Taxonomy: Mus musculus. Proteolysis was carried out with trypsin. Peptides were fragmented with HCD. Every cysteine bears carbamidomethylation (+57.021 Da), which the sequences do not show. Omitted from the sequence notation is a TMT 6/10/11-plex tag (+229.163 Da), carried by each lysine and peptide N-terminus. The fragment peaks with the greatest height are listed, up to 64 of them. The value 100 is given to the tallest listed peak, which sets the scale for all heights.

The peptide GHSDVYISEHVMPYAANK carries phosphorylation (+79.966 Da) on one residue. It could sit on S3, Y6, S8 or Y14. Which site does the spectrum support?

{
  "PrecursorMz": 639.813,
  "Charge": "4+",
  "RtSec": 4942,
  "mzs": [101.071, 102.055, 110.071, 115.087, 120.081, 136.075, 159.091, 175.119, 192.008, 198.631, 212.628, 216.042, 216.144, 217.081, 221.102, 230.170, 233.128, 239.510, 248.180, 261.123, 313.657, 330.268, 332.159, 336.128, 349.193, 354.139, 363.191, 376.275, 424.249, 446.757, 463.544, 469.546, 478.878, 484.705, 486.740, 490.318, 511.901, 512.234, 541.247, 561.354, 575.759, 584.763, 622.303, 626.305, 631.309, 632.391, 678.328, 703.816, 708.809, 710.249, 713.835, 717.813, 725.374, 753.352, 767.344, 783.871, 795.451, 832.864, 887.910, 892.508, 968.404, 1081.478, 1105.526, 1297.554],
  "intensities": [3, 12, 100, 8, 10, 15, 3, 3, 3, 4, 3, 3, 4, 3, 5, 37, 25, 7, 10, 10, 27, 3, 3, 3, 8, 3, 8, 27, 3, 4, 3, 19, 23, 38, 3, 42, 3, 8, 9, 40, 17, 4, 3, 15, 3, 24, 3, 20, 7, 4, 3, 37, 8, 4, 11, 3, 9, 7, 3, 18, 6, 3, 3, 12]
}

Answer: Y6 (GHSDVY(+79.97)ISEHVMPYAANK). For b6++ at 484.705, b7++ at 541.247 and b6 at 968.404, Y6 gives a match and placement on S8 gives none. Y6, not S3, is consistent with b4++ at 313.657, b4 at 626.305 and b5 at 725.374. Supporting ion data: b10+++ at 478.878, b6++ at 484.705 and b10++ at 717.813. Fit: Y6, not Y14.

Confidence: 99%
Peak identities: 102.055 (immonium E); 110.071 (immonium H); 136.075 (immonium Y); 212.628 (b2++); 216.042 (immonium Y(ph)); 217.081 (SE internal); 230.170 (whole tag); 233.128 (PY-CO internal); 261.123 (PY internal); 313.657 (b4++); 332.159 (PYA internal); 336.128 (SEH-H2O internal); 354.139 (SEH internal); 363.191 (b5++); 376.275 (y1); 424.249 (b2); 446.757 (y6++); 478.878 (b10+++); 484.705 (b6++); 490.318 (y2); 511.901 (b11+++); 541.247 (b7++); 561.354 (y3); 575.759 (b8-H2O++); 584.763 (b8++); 626.305 (b4); 632.391 (y4); 708.809 (b10-H2O++); 717.813 (b10++); 725.374 (b5); 767.344 (b11++); 795.451 (y5); 832.864 (b12++); 892.508 (y6); 968.404 (b6); 1081.478 (b7); 1297.554 (b9)